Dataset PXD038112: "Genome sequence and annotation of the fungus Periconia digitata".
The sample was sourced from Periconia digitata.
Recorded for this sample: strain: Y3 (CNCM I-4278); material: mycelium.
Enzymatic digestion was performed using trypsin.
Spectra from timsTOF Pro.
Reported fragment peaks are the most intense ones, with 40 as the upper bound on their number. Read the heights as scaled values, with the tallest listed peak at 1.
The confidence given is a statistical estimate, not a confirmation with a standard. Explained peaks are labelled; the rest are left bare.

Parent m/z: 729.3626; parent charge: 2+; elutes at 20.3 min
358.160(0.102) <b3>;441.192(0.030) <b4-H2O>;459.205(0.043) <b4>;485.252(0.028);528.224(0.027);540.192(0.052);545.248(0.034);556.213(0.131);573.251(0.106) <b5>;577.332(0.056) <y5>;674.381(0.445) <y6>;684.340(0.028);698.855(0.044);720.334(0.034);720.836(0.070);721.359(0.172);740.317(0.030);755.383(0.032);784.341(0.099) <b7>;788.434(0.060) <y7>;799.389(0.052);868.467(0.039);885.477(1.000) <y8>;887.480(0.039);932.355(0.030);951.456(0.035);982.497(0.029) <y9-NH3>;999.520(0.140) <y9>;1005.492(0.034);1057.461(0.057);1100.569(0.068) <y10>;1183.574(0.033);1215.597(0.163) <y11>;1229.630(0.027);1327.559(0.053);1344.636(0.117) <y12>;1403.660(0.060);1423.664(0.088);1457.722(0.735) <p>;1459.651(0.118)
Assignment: IEDTNPNPPYGLK (confidence 0.99)
Elemental formula: C65H100N16O22
Calculated mass: 1456.7198 Da
Precursor error: -6.3 ppm
Matched intensity: 70%
Bonds covered: 8 of 12
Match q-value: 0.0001
From protein: acetylglutamate kinase (PDIGIT_LOCUS1406, A0A9W4U2T4)
Protein's organism: Periconia digitata
Observed mass: 1456.711 Da
Specificity: one end was not made by the enzyme